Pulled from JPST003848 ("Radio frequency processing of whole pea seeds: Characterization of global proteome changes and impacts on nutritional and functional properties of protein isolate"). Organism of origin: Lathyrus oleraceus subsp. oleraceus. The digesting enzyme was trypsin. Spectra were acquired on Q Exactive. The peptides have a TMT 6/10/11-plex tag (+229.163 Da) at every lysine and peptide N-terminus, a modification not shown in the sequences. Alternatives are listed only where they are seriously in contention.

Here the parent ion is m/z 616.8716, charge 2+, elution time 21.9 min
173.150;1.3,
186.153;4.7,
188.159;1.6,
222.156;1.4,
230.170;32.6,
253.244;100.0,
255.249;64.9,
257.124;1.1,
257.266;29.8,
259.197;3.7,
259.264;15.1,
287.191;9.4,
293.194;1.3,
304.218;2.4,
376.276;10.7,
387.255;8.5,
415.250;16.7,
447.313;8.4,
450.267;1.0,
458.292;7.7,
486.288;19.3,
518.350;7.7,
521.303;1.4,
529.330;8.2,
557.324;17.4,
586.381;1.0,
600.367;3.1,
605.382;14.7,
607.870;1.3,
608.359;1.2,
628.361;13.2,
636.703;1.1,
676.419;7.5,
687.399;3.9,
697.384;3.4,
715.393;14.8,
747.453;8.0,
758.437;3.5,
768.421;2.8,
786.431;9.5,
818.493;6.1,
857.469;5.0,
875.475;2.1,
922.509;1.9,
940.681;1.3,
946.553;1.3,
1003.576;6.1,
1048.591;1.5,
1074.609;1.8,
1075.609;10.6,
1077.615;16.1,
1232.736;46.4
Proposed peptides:
1. GQAAASAAK (99%)
Formula: C47[13C]8H95N13[15N]2O16
Monoisotopic mass: 1231.7290 Da
Bond coverage: 8 of 8
Source protein: 60S ribosomal protein L8-3 (KIW84_033644, A0A9D4XWB9)
Organism: Pisum sativum
Residues the ladder does not order: none
Labelled peaks: {"p": 1232.736, "whole tag": 230.170, "b_3": 486.288, "b_4": 557.324, "b_2": 415.250, "b_6": 715.393, "y_4": 605.382, "b_5": 628.361, "y_1": 376.276, "b_7": 786.431, "b_1": 287.191, "a_2": 387.255, "y_2": 447.313, "a_4": 529.330, "y_6": 747.453, "a_3": 458.292, "y_3": 518.350, "y_5": 676.419, "y_7": 818.493, "b_8": 857.469, "a_6": 687.399, "a_1": 259.197, "a_7": 758.437, "b_6-H2O": 697.384, "a_5": 600.367, "b_7-H2O": 768.421, "p-H2O²⁺": 607.870, "y_8": 946.553, "p-NH3²⁺": 608.359}